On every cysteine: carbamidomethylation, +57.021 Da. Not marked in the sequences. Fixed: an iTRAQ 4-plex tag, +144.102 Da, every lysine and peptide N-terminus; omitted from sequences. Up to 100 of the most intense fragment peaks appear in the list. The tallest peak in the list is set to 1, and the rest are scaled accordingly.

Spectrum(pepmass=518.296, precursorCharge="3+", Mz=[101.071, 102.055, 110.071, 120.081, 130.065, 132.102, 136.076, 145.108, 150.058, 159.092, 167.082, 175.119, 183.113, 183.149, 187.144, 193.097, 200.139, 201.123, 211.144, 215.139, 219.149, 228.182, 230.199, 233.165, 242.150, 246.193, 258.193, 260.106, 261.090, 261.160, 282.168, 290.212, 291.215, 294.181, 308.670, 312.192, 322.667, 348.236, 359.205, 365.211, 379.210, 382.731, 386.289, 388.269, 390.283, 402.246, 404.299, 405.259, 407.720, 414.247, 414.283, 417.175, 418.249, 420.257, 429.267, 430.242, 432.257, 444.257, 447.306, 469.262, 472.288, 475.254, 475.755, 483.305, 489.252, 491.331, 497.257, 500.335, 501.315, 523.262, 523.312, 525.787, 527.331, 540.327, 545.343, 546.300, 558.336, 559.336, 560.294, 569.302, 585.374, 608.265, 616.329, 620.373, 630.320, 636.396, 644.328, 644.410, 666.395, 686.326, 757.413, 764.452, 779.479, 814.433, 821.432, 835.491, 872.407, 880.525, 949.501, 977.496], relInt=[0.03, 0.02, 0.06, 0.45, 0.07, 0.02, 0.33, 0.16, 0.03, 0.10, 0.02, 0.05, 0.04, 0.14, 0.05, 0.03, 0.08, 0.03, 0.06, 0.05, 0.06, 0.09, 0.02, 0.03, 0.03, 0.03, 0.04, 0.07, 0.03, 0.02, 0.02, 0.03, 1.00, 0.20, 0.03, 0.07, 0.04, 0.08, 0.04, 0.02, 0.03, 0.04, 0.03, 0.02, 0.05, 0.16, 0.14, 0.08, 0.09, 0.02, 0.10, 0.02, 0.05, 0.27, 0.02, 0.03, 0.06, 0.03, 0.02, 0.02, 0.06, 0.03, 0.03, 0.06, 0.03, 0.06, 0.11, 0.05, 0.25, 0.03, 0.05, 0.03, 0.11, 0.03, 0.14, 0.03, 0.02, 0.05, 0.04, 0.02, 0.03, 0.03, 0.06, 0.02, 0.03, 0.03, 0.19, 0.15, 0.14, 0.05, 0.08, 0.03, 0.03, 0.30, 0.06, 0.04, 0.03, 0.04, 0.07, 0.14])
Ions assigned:
  136.076 immonium Y
  145.108 tag ion
  291.215 y1
  386.289 y2-18
  404.299 y2
  432.257 y7-18^2
  444.257 b3
  814.433 b7
  977.496 b8
Matches: {"DLADLAAYTALK": 0.50, "none of these": 0.50}

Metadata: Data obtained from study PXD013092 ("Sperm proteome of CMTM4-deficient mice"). Sample from Mus musculus. Sample details: material: sperm; itraq mix: Cmtm4 knockout and wild type. The digesting enzyme was trypsin. Acquired on Q Exactive.